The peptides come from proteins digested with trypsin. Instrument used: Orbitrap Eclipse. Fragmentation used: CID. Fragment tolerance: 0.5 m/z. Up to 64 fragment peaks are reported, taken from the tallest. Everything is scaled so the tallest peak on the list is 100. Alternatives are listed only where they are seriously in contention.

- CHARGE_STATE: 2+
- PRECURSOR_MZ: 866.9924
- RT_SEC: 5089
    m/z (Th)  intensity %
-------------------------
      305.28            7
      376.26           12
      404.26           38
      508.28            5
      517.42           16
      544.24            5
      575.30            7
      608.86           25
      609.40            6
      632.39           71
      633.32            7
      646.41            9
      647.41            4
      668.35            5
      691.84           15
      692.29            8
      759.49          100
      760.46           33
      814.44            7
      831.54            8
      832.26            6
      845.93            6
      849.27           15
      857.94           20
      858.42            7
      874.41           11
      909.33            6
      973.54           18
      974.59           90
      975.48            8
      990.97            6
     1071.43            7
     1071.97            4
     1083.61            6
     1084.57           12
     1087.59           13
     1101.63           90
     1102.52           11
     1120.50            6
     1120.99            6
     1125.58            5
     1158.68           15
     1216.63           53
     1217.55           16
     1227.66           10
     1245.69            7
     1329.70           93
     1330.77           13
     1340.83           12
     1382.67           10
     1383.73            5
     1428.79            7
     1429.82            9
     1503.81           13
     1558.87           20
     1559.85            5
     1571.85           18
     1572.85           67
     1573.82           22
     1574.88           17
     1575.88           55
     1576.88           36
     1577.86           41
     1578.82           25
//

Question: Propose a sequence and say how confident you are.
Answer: [TMTpro]-VLDQVDLASIAER
Reliability: very strong

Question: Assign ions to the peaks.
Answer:
ion	m/z
y7	759.49
y12	1329.70
b6	974.59
y10	1101.63
b3	632.39
y11	1216.63
b1	404.26
y11^2	608.86
prec-H2O^2	857.94
b12	1558.87
y9	973.54
b2	517.42
y11 M+1	1217.55
b8	1158.68
b7	1087.59
y12 M+1	1330.77
a1	376.26
b10-H2O	1340.83
y10-NH3	1084.57
y10 M+1	1102.52
y8	874.41
b9-H2O	1227.66
y6	646.41
b11	1429.82
b6 M+1	975.48
a5	831.54
b3 M+1	633.32
b9	1245.69
y5	575.30
y10-H2O	1083.61
b12 M+1	1559.85
y6 M+1	647.41

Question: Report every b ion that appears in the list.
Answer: b1, b2, b3, b6, b7, b8, b9, b11 and b12.